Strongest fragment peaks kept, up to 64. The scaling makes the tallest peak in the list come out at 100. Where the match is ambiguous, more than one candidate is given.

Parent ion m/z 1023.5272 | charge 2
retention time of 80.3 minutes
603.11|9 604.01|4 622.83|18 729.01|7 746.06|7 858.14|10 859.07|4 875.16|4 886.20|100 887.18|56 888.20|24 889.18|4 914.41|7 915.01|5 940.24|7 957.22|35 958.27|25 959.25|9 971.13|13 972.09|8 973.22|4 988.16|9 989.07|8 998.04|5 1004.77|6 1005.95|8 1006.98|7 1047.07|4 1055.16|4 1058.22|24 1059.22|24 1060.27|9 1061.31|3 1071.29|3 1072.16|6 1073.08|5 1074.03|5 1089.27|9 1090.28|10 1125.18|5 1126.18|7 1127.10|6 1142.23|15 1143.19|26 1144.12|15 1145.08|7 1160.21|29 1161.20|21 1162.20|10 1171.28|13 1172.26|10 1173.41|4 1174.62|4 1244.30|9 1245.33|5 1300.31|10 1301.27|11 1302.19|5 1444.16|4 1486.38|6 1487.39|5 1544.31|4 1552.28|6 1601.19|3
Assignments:
603.11 → y6
886.20 → y8
957.22 → y9
1058.22 → y10
1171.28 → y11
1300.31 → y12
1486.38 → y13
914.41 → y16²⁺
746.06 → b6
875.16 → b7
988.16 → b8
1089.27 → b9
1160.21 → b10
1544.31 → b13
940.24 → y9-NH3
729.01 → b6-NH3
858.14 → b7-NH3
971.13 → b8-NH3
1071.29 → b9-H2O
1072.16 → b9-NH3
1142.23 → b10-H2O
1143.19 → b10-NH3
604.01 → y6 isotope
859.07 → b7-NH3 isotope
887.18 → y8 isotope
958.27 → y9 isotope
972.09 → b8-NH3 isotope
1073.08 → b9-NH3 isotope
1144.12 → b10-NH3 isotope
1161.20 → b10 isotope
1172.26 → y11 isotope
1487.39 → y13 isotope
Assignment: AFNLNWEITAPWTGAQVK
Match probability: 99%
PTMs: none
Monoisotopic mass: 2045.0371 Da
Matched intensity: 67%
Measured neutral mass: 2045.040 Da

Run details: The peptides result from digestion with trypsin. Dissociation method: CID. Low-resolution MS/MS; allow 0.5 m/z on fragment masses.